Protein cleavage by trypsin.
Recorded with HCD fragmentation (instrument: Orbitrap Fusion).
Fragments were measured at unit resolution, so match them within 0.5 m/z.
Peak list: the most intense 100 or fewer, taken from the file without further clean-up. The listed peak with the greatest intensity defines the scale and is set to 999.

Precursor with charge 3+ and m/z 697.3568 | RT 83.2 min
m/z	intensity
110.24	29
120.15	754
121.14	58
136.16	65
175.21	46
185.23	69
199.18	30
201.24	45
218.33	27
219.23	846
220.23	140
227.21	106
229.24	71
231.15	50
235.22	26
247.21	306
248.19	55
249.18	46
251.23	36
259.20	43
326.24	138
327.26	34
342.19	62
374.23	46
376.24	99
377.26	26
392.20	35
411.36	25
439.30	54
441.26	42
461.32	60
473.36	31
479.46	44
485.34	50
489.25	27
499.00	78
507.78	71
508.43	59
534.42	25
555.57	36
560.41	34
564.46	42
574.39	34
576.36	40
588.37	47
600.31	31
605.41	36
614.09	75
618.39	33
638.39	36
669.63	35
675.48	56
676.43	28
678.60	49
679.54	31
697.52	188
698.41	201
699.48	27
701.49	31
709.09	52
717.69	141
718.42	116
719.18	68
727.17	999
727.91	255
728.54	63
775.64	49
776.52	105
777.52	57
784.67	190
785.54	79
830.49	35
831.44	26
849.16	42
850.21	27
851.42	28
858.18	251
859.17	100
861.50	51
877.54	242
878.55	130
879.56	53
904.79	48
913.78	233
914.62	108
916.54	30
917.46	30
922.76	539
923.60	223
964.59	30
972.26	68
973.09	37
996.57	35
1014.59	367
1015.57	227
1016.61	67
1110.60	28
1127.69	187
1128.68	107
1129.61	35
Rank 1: FVEFDPEVIHTTTINATR
Certainty: very strong
Alternatives: none
Modified residues: none
Calculated mass: 2089.0480 Da
Matched intensity: 56%
Backbone bonds with an ion: 12 of 17
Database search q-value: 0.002
Observed mass: 2089.049 Da
Termini: one end was not made by the enzyme
What each peak is: 120.15: F immonium, 175.21: y1, 219.23: a2, 229.24: b2-H2O, 247.21: b2, 259.20: y2-NH3, 376.24: b3, 377.26: b3 M+1, 461.32: y4, 564.46: y10 2+, 574.39: y5, 638.39: b5, 675.48: y6, 676.43: y6 M+1, 727.17: y13 2+, 776.52: y7, 777.52: y7 M+1, 784.67: y14 2+, 858.18: y15 2+, 877.54: y8, 878.55: y8 M+1, 922.76: y16 2+, 1014.59: y9, 1015.57: y9 M+1, 1127.69: y10, 1128.68: y10 M+1